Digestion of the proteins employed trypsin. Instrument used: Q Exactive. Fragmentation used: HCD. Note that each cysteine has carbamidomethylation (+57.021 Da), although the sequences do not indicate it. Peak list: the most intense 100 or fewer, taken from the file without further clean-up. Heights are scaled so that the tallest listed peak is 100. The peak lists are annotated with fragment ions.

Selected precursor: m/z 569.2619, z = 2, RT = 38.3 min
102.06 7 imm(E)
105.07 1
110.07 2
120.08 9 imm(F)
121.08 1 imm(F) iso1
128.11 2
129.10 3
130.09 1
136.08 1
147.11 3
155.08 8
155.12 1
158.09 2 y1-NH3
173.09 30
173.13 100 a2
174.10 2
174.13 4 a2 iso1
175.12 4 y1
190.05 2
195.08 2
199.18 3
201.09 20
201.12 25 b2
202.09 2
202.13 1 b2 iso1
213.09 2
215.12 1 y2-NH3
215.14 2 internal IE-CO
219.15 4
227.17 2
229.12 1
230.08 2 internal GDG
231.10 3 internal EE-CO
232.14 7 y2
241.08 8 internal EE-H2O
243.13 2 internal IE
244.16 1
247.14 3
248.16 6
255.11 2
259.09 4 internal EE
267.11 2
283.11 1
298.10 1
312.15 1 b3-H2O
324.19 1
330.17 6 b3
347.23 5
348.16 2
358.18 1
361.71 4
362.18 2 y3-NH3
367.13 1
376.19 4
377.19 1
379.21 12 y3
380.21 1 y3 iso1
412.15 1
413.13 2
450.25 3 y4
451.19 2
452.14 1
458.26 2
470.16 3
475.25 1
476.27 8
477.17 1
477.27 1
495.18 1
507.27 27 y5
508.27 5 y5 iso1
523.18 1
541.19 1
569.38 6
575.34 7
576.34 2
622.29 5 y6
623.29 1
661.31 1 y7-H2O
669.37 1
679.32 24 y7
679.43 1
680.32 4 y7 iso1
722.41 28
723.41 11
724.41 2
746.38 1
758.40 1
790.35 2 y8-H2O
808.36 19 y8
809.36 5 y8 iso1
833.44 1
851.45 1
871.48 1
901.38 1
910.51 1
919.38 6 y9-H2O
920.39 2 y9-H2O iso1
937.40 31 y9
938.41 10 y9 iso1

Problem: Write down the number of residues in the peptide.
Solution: Residue count: 11.

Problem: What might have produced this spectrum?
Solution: {"SIEEGDGAFGR": "almost certain, 99%"}

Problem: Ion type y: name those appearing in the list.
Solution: y1, y2, y3, y4, y5, y6, y7, y8 and y9.